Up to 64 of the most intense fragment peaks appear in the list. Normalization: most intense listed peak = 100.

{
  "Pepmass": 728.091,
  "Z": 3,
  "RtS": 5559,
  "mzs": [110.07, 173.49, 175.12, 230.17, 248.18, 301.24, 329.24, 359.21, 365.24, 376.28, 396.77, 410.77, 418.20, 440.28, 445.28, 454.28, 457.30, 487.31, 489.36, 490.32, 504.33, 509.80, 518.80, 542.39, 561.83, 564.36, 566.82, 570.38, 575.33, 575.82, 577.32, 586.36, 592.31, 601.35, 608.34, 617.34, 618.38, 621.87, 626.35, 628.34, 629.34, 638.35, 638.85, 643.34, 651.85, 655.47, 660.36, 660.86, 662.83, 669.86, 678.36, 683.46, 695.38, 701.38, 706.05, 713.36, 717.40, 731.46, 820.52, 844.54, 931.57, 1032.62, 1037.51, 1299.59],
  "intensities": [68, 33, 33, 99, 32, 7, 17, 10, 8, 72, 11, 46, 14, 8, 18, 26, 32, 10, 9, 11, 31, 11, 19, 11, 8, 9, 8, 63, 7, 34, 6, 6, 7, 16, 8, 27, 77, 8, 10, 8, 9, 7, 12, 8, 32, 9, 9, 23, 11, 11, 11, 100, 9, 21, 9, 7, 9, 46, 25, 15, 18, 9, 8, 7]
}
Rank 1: (tmt)-VQLLHSQ(deam)NTSLINQK(tmt)
Probability correct: 75%
Other candidates: (tmt)-VQLLHSQN(deam)TSLINQK(tmt) [25%]
Same sequence; the site is what is uncertain.
Observed mass: 2181.251 Da
Marked peaks (first sequence):
* 110.07 = H immonium
* 230.17 = tag ion
* 301.24 = a1
* 329.24 = b1
* 376.28 = y1
* 410.77 = b5(2+)
* 445.28 = b6-H2O(2+)
* 454.28 = b6(2+)
* 457.30 = b2
* 487.31 = y2-NH3
* 504.33 = y2
* 509.80 = b7-H2O(2+)
* 518.80 = b7(2+)
* 542.39 = a3
* 566.82 = b8-H2O(2+)
* 570.38 = b3
* 575.82 = b8(2+)
* 601.35 = y3-NH3
* 617.34 = b9-H2O(2+)
* 618.38 = y3
* 626.35 = b9(2+)
* 655.47 = a4
* 660.86 = b10-H2O(2+)
* 669.86 = b10(2+)
* 683.46 = b4
* 717.40 = b11-H2O(2+)
* 731.46 = y4
* 820.52 = b5
* 844.54 = y5
* 931.57 = y6
* 1032.62 = y7

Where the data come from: Source species: Sus scrofa domesticus. Conditions of this sample: strain: Large White; material: myocardial tissue. The protease used was trypsin. Run on Orbitrap Fusion, fragmented with HCD.